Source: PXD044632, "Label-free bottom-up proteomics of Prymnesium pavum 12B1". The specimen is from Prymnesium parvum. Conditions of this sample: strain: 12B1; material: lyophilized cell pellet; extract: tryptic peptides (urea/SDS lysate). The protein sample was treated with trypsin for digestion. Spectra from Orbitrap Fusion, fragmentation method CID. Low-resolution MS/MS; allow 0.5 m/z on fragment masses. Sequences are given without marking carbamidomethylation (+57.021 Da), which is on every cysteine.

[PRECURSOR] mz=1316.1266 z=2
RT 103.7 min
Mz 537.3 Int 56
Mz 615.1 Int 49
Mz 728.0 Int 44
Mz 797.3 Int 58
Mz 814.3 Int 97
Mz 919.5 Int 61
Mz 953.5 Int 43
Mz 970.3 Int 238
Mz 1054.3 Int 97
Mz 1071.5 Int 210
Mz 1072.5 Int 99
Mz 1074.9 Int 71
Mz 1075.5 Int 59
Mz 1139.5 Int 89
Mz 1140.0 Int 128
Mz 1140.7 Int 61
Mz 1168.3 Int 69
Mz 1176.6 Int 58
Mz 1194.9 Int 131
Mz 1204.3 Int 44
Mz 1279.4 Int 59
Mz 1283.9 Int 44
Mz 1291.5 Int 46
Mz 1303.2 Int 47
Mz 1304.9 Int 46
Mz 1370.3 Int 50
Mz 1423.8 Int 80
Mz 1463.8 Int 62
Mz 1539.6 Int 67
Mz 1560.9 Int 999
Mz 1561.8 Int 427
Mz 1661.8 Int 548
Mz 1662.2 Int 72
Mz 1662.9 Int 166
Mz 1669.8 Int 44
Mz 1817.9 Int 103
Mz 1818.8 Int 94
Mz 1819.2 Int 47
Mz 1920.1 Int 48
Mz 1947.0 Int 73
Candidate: AGNPDVMEGVTPGMVTGVTTEAIAGEK
Est. probability: 0.90
Theoretical neutral mass: 2630.2568 Da
Bonds covered: 9 of 26
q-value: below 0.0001
Protein match: Urease (AB1Y20_023302, A0AB34JCS5)
Protein positions: 361-387
Order not fixed by the main ion series: A1-N3, P4-M7, G9-V10, G13-V15, G17-V18, T19-K27
Peak assignments:
919.5	y9
1075.5	y11
1176.6	y12
1463.8	y15
1560.9	y16
1661.8	y17
1817.9	y19
1947.0	y20
1194.9	y24++
814.3	b8
970.3	b10
1071.5	b11
537.3	b6-NH3
797.3	b8-NH3
953.5	b10-NH3
1054.3	b11-NH3
1539.6	b16-NH3
1072.5	b11 iso1
1561.8	y16 iso1
1818.8	y19 iso1